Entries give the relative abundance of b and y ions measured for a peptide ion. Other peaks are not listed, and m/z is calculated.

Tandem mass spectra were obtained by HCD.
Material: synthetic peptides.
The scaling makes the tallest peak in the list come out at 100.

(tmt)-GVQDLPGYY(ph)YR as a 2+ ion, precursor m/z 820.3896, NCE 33
175.119 16 y1
287.192 10 b1
338.182 4 y2
386.260 14 b2
514.319 9 b3
581.212 3 y3
629.346 100 b4
742.430 42 b5
744.275 2 y4
801.297 19 y5
839.482 3 b6
896.504 6 b7
898.349 43 y6
1011.434 34 y7
1059.567 5 b8
1126.460 6 y8
1302.597 3 b9
1353.588 2 y10
1465.660 4 b10

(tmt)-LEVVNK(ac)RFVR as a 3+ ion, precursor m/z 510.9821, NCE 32
175.119 74 y1
274.187 9 y2
343.254 14 b1
374.235 5 y5²⁺
421.256 25 y3
431.256 6 y6²⁺
472.297 73 b2
477.795 6 b6²⁺
530.325 50 y8²⁺
555.845 35 b7²⁺
571.365 100 b3
594.846 17 y9²⁺
629.379 33 b8²⁺
670.434 24 b4
678.914 68 b9²⁺
784.477 7 b5

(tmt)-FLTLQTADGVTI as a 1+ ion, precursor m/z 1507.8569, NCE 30
377.239 50 b1
490.323 67 b2
591.370 94 b3
704.454 74 b4
832.513 100 b5
933.561 59 b6
1004.598 21 b7
1119.625 86 b8
1176.646 41 b9
1275.715 54 b10
1376.762 20 b11

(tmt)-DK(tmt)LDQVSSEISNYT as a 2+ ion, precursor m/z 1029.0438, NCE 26
283.129 6 y2
345.197 11 b1
397.172 2 y3
484.204 4 y4
597.288 4 y5
622.866 5 b7²⁺
666.382 5 b8²⁺
702.455 2 b2
730.904 52 b9²⁺
787.445 80 b10²⁺
813.362 1 y7
815.539 4 b3
830.962 42 b11²⁺
887.983 81 b12²⁺
900.395 3 y8
930.566 27 b4
969.515 100 b13²⁺
999.463 1 y9
1058.625 4 b5
1127.521 5 y10
1157.693 10 b6
1244.725 3 b7
1331.757 2 b8
1460.800 4 b9
1573.884 3 b10
1660.916 2 b11
1712.890 1 y13

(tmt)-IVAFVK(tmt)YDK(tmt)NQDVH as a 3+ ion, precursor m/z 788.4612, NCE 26
156.077 68 y1
255.145 26 y2
343.254 32 b1
442.323 13 b2
485.269 8 y6²⁺
513.360 8 b3
558.881 11 b6²⁺
612.274 3 y5
640.413 8 b7²⁺
660.428 5 b4
697.926 100 b8²⁺
759.497 5 b5
802.943 11 y9²⁺
852.478 5 y10²⁺
876.555 8 b9²⁺
926.012 8 y11²⁺
961.530 11 y12²⁺
969.531 32 y6
997.606 3 b11²⁺
1011.065 26 y13²⁺
1055.119 50 b12²⁺
1084.558 3 y7
1104.653 74 b13²⁺
1394.845 3 b8

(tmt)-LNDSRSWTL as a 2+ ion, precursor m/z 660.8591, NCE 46
132.102 14 y1
233.150 27 y2
343.254 71 b1
408.232 20 b5²⁺
419.229 2 y3
451.748 5 b6²⁺
457.297 39 b2
544.788 1 b7²⁺
572.324 100 b3
595.312 2 b8²⁺
659.356 21 b4
662.362 5 y5
749.394 42 y6
864.421 2 y7
902.489 1 b6
978.464 5 y8

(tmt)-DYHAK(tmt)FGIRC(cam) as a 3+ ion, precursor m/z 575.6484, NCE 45
179.048 19 y1
323.163 38 b3²⁺
335.150 8 y2
345.197 100 b1
358.682 8 b4²⁺
448.234 3 y3
505.255 7 y4
508.260 41 b2
537.311 9 b5²⁺
540.813 4 y7²⁺
609.342 3 y8²⁺
610.845 8 b6²⁺
639.356 8 b7²⁺
645.319 18 b3
652.324 7 y5
690.874 4 y9²⁺
695.898 3 b8²⁺
716.357 8 b4
1080.619 2 y7
1217.677 1 y8

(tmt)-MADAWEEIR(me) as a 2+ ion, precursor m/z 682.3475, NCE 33
189.135 52 y1
302.219 100 y2
361.211 23 b1
431.261 15 y3
432.248 12 b2
547.275 60 b3
560.304 3 y4
618.312 23 b4
746.383 5 y5
804.391 18 b5
817.420 42 y6
932.447 7 y7
933.434 26 b6
1003.484 15 y8
1062.476 51 b7
1175.560 11 b8

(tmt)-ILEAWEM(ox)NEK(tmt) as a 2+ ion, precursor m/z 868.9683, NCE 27
343.254 86 b1
376.276 57 y1
456.338 57 b2
505.318 14 y2
585.381 100 b3
619.361 29 y3
656.418 86 b4
766.397 29 y4
842.497 43 b5
895.439 29 y5
971.540 43 b6
1081.519 29 y6
1152.556 29 y7
1281.598 29 y8
1361.661 14 b9
1394.682 43 y9

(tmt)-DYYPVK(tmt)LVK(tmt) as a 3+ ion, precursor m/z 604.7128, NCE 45
345.197 100 b1
376.276 48 y1
473.347 5 y4²⁺
475.344 31 y2
508.260 68 b2
522.881 2 y5²⁺
571.407 17 y6²⁺
588.428 28 y3
612.855 15 b6²⁺
652.939 4 y7²⁺
669.397 3 b7²⁺
671.324 61 b3
734.471 2 y8²⁺
768.377 13 b4
867.445 11 b5
945.686 5 y4
1044.755 2 y5
1141.807 6 y6